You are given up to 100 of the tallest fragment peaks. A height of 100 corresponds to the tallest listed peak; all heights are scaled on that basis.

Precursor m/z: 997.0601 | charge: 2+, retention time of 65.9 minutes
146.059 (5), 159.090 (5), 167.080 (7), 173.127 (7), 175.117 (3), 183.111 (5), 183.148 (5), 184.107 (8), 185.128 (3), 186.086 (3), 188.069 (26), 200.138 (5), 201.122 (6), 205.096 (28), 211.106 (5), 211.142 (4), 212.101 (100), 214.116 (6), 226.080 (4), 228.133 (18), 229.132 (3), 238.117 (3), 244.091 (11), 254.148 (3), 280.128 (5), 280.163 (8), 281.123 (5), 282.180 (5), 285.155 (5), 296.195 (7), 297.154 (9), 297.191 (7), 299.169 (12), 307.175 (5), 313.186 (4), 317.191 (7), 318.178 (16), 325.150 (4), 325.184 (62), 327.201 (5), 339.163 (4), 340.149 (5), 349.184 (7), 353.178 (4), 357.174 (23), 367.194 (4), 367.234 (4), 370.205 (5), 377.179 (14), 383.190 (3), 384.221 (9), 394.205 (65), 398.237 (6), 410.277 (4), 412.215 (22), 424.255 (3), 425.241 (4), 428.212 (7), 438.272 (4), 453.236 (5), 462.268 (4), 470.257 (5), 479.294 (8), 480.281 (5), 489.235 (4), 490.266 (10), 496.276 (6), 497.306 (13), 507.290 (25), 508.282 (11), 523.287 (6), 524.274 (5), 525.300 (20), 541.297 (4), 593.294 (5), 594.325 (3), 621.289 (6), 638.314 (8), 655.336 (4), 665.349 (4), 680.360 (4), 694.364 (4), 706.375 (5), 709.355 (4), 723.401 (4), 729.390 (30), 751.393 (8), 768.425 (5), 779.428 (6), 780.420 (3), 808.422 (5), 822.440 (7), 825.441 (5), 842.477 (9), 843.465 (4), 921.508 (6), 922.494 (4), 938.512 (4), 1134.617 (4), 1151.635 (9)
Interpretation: LNEIANLAVNVIPNLSLW (98%)
Elemental formula: C92H149N23O26 | Calculated monoisotopic mass: 1992.1044 Da | Intensity explained: 42% | Neutral mass: 1992.106 Da | Peptide ends: one end was not made by the enzyme
Peak identities:
Imm-W: 159.09
a2: 200.14
y1: 205.10
b2-NH3: 211.11
b2: 228.13
int. AVN: 285.16
int. IAN: 299.17
int. VNV: 313.19
y2: 318.18
int. IPN: 325.18
int. NVI: 327.20
b3-H2O: 339.16
b3-NH3: 340.15
b3: 357.17
int. ANLA: 370.21
int. AVNV: 384.22
int. NLAV: 398.24
int. PNLS: 412.22
int. NVIP: 424.26
int. NEIA: 428.21
b4-NH3: 453.24
b4: 470.26
b5-H2O: 523.29
b5-NH3: 524.27
int. PNLSL: 525.30
b5: 541.30
b6-NH3: 638.31
b6: 655.34
y6: 729.39
b7-NH3: 751.39
b7: 768.43
b8-NH3: 822.44
y7-NH3: 825.44
y7: 842.48
b9-NH3: 921.51
b9: 938.51
b11-NH3: 1134.62
b11: 1151.64

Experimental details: Proteins were digested with trypsin. Fragmentation technique: HCD.